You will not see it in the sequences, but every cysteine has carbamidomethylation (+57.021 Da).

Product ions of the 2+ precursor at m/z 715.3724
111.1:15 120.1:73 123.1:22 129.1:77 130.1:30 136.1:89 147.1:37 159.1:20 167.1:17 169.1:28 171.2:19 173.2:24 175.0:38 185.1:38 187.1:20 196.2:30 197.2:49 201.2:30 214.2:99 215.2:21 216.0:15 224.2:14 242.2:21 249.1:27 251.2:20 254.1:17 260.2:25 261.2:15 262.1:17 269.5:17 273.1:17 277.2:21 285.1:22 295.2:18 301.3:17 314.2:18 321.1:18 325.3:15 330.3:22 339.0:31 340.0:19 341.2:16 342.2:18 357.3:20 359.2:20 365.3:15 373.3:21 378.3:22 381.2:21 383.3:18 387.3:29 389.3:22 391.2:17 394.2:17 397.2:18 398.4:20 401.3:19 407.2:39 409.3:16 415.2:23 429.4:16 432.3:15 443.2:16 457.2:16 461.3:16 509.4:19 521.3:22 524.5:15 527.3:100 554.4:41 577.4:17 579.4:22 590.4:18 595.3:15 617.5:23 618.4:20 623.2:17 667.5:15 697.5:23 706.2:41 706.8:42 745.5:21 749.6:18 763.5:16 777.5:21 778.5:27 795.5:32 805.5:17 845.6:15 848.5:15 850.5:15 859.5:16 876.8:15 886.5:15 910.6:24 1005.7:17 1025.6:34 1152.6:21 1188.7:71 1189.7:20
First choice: QIYDDQLFFLK (very strong)
Error: +0.9 ppm
Intensity explained: 35%
Residues the ladder does not order: Q1-I2
Fragment assignments: 120.1 (F immonium), 129.1 (y1-H2O), 136.1 (Y immonium), 147.1 (y1), 214.2 (a2), 224.2 (b2-H2O), 242.2 (b2), 260.2 (y2), 387.3 (b3-H2O), 389.3 (y3-H2O), 398.4 (y6++), 407.2 (y3), 554.4 (y4), 667.5 (y5), 706.8 (p-H2O++), 778.5 (y6-NH3), 795.5 (y6), 910.6 (y7), 1025.6 (y8), 1152.6 (b9-H2O), 1188.7 (y9), 1189.7 (y9 13C)

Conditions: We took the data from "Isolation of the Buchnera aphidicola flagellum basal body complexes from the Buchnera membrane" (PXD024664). The sample comes from Buchnera aphidicola str. APS (Acyrthosiphon pisum). Experimental condition: strain: APS (symbiont of Acyrthosiphon pisum); material: Buchnera cells isolated from pea aphids; host: Acyrthosiphon pisum line LSR1, 4th instar. Enzyme used for proteolysis: trypsin. Tandem mass spectra were obtained on Orbitrap Fusion. Expect fragment mass errors of up to 0.5 m/z.